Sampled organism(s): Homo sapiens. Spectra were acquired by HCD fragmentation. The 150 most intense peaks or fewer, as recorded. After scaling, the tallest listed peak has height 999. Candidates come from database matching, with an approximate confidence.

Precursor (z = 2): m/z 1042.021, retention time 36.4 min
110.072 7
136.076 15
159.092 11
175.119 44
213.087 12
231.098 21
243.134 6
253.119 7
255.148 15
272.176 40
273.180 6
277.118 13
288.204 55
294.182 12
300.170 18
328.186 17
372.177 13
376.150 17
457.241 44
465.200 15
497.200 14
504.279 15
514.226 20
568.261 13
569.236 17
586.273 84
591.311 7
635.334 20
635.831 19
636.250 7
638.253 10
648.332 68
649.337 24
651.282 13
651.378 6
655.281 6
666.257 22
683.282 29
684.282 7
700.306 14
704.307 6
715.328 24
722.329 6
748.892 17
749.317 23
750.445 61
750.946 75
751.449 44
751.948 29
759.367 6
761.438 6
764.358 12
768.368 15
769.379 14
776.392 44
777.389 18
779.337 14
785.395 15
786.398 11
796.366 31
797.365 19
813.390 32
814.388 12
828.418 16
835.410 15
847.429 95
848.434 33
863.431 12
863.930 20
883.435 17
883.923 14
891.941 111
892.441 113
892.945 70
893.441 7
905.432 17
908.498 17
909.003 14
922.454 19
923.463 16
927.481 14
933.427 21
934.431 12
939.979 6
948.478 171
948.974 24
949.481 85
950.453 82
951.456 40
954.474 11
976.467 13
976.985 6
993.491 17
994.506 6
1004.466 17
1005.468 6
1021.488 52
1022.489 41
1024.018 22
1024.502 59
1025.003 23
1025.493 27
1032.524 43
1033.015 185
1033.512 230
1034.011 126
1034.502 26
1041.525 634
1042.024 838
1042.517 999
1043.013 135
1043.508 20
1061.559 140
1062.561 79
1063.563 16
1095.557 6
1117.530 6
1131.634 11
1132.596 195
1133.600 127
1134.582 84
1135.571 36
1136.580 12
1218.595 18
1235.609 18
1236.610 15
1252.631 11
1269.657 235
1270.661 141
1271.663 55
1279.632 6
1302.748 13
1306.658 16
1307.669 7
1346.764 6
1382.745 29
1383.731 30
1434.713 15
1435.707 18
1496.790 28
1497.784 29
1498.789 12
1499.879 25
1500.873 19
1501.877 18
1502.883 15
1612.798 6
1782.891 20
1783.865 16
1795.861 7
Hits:
#1 WLGNDNIHALTAQGSSELR via the M+1 peak (90%)
Formula: C89H140N28O30; Monoisotopic mass: 2081.0290 Da; Matched intensity: 83%; From protein: Ficolin-1 (FCN1, O00602); Species: Homo sapiens; Precursor neutral mass: 2082.027 Da (M+1 peak)
Fragment ions:
110.07 imm H
159.09 imm W
175.12 y1+
243.13 int EL
272.18 a2+
273.18 a2+ isotope
288.20 y2+
300.17 b2+
504.28 y4+
569.24 b5-NH3+
591.31 y5+
635.33 y12++
635.83 y12++ isotope
648.33 y6+
649.34 y6+ isotope
683.28 b6-NH3+
684.28 b6-NH3+ isotope
700.31 b6+
748.89 y14++
759.37 y7-NH3+
776.39 y7+
777.39 y7+ isotope
785.40 a7+
786.40 a7+ isotope
796.37 b7-NH3+
797.37 b7-NH3+ isotope
813.39 b7+
814.39 b7+ isotope
847.43 y8+
848.43 y8+ isotope
863.43 y16++
863.93 y16++ isotope
883.44 y17-NH3++
891.94 y17++
892.44 y17++ isotope
892.95 y17++ 2nd isotope
893.44 y17++ 3rd isotope
922.45 a8+
923.46 a8+ isotope
933.43 b8-NH3+
934.43 b8-NH3+ isotope
939.98 y18-NH3++
948.48 y9+
949.48 y9+ isotope
950.45 b8+
951.46 b8+ isotope
954.47 b18++
993.49 a9+
1004.47 b9-NH3+
1005.47 b9-NH3+ isotope
1021.49 b9+
1022.49 b9+ isotope
1032.52 prec-H2O++
1033.02 prec-NH3++
1033.51 prec-NH3++ isotope
1034.01 prec-NH3++ 2nd isotope
1041.53 prec++
1042.02 prec++ isotope
1042.52 prec++ 2nd isotope
1043.01 prec++ 3rd isotope
1061.56 y10+
1062.56 y10+ isotope
1063.56 y10+ 2nd isotope
1132.60 y11+
1133.60 y11+ isotope
1134.58 b10+
1218.60 b11-NH3+
1235.61 b11+
1236.61 b11+ isotope
1252.63 y12-NH3+
1269.66 y12+
1270.66 y12+ isotope
1271.66 y12+ 2nd isotope
1306.66 b12+
1307.67 b12+ isotope
1382.75 y13+
1434.71 b13+
1435.71 b13+ isotope
1496.79 y14+
1497.78 y14+ isotope
1498.79 y14+ 2nd isotope
1782.89 y17+